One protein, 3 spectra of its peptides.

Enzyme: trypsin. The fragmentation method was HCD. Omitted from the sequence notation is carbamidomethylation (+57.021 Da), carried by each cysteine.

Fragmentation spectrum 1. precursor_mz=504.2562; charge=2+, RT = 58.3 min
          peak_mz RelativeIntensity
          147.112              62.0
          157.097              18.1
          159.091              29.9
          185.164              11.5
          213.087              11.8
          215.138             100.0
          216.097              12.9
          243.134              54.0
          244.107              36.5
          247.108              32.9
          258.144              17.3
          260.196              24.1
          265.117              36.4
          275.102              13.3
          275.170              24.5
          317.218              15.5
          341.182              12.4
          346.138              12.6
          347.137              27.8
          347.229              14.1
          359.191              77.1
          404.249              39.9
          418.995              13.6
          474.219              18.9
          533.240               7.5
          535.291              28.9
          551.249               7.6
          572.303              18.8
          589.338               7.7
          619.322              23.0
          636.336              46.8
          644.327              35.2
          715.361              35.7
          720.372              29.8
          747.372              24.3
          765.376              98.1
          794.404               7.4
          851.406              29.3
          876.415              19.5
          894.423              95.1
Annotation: 147.112 y1, 260.196 y2, 347.229 y3, 404.249 y4, 535.291 y5, 636.336 y6, 765.376 y7, 894.423 y8, 243.134 b2, 747.372 y7-H2O, 876.415 y8-H2O, 215.138 a2, 258.144 GSI internal
Putative peptide: IEETMGSIK
Estimated confidence: firm, 99%
Likely interfering peptide: EYAGIDPDK (2+, m/z 504.24): 359.191 y3, 474.219 y4, 644.327 y6, 715.361 y7

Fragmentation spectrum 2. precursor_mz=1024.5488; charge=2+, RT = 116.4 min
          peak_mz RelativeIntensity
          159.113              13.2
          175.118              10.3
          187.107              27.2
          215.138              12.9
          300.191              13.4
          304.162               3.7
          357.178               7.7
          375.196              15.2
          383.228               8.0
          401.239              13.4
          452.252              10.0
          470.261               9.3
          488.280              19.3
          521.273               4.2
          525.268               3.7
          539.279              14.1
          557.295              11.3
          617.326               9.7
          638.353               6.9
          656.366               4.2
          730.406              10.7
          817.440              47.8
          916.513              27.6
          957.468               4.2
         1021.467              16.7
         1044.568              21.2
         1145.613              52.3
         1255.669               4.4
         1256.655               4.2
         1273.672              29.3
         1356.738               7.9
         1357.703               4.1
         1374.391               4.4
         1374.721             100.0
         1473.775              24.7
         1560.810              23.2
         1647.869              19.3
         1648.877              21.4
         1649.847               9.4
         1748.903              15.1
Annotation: 175.118 y1, 304.162 y2, 375.196 y3, 617.326 y5, 730.406 y6, 817.440 y7, 916.513 y8, 1044.568 y9, 1145.613 y10, 1273.672 y11, 1374.721 y12, 1473.775 y13, 1748.903 y16, 187.107 b2, 300.191 b3, 401.239 b4, 1560.810 b15, 1255.669 y11-H2O, 1256.655 y11-NH3, 1357.703 y12-NH3, 383.228 b4-H2O, 470.261 b5-H2O, 557.295 b6-H2O, 656.366 b7-H2O, 159.113 a2, 215.138 IT internal
Putative peptide: SVITSSVTQTQVSLELAER
Estimated confidence: firm, 99%

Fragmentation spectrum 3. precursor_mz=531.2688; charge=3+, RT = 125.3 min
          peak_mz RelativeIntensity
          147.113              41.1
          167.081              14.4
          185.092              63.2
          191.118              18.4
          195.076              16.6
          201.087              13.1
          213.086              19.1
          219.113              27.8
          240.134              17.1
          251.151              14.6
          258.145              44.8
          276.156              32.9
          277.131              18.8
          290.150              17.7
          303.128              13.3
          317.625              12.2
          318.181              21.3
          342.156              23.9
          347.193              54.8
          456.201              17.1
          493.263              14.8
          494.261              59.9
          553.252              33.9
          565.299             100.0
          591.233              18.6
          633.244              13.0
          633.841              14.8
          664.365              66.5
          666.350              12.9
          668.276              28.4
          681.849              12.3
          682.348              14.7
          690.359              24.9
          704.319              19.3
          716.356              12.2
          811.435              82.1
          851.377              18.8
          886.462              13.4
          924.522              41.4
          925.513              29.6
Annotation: 147.113 y1, 276.156 y2, 347.193 y3, 494.261 y4, 565.299 y5, 664.365 y6, 811.435 y7, 924.522 y8, 690.359 y12(2+), 213.086 b2, 668.276 b6, 258.145 y2-H2O, 681.849 y12-NH3(2+), 195.076 b2-H2O, 185.092 a2, 191.118 AF-CO internal, 201.087 AE internal, 219.113 AF internal, 251.151 HL internal, 290.150 AFA internal, 318.181 FVA internal, 342.156 GFH internal, 456.201 NGFH internal, 553.252 PNGFH internal, 682.348 y12-NH3(2+)+i
Putative peptide: DPNGFHLFVAFAEK
Estimated confidence: firm, 99%

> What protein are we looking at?
Chemotaxis protein (B9G79_03905, A0A1Z3N5K8, Bdellovibrio bacteriovorus).

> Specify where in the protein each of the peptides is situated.
DPNGFHLFVAFAEK (125-138), IEETMGSIK (262-270), SVITSSVTQTQVSLELAER (379-397).

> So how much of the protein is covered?
The sequence coverage is 42 of 484 residues, equal to 9%.